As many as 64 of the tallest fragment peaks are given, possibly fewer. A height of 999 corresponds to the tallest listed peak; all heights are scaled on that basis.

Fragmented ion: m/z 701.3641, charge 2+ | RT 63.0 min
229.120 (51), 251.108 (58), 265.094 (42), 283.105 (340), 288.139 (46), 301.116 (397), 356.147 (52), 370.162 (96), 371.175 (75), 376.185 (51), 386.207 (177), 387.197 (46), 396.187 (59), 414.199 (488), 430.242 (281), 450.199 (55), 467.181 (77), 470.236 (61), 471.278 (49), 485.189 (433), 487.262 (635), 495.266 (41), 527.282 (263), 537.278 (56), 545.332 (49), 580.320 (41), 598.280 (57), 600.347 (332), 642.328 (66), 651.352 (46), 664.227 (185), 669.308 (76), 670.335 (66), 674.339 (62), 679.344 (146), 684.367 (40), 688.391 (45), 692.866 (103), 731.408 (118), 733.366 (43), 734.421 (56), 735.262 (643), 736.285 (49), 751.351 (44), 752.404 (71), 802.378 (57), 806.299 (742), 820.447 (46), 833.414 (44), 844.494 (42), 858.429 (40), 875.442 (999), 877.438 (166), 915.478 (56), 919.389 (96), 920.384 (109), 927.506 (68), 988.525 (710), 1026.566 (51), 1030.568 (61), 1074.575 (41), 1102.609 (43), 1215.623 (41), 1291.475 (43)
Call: (fo)-NTGIIC(pam)TIGPASR (prob. 0.85) or anything else (prob. 0.15)
Molecular formula: C58H100N18O20S; Calculated monoisotopic mass: 1400.7082 Da; Explained intensity: 50%; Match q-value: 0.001; Taxon: Homo sapiens; Precursor neutral mass: 1400.714 Da; Order taken from the database: N1-G3, C6-T7, P10-R13
Assigned peaks:
229.120 51 ?
251.108 58 ?
265.094 42 ?
283.105 340 b3-18
288.139 46 int IC(pam)
301.116 397 b3
356.147 52 ?
370.162 96 ?
371.175 75 ?
376.185 51 ?
386.207 177 a4
387.197 46 ?
396.187 59 b4-18
414.199 488 b4
430.242 281 y4
450.199 55 ?
467.181 77 ?
470.236 61 y5-17
471.278 49 ?
485.189 433 ?
487.262 635 y5
495.266 41 ?
527.282 263 b5
537.278 56 ?
545.332 49 ?
580.320 41 ?
598.280 57 ?
600.347 332 y6
642.328 66 ?
651.352 46 ?
664.227 185 ?
669.308 76 ?
670.335 66 ?
674.339 62 ?
679.344 146 ?
684.367 40 y7-17
688.391 45 ?
692.866 103 ?
731.408 118 ?
733.366 43 ?
734.421 56 ?
735.262 643 ?
736.285 49 ?
751.351 44 ?
752.404 71 ?
802.378 57 b7
806.299 742 ?
820.447 46 ?
833.414 44 ?
844.494 42 ?
858.429 40 ?
875.442 999 y8
877.438 166 ?
915.478 56 ?
919.389 96 ?
920.384 109 ?
927.506 68 ?
988.525 710 y9
1026.566 51 ?
1030.568 61 ?
1074.575 41 ?
1102.609 43 ?
1215.623 41 ?
1291.475 43 ?

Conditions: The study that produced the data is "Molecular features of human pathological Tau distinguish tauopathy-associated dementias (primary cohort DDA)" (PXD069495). Source species: Homo sapiens. The sample: material: cerebral cortex; clinical group: Alzheimer disease; extract: sarkosyl-insoluble fraction. Proteolytic enzyme: trypsin. The instrument in this experiment was timsTOF Pro.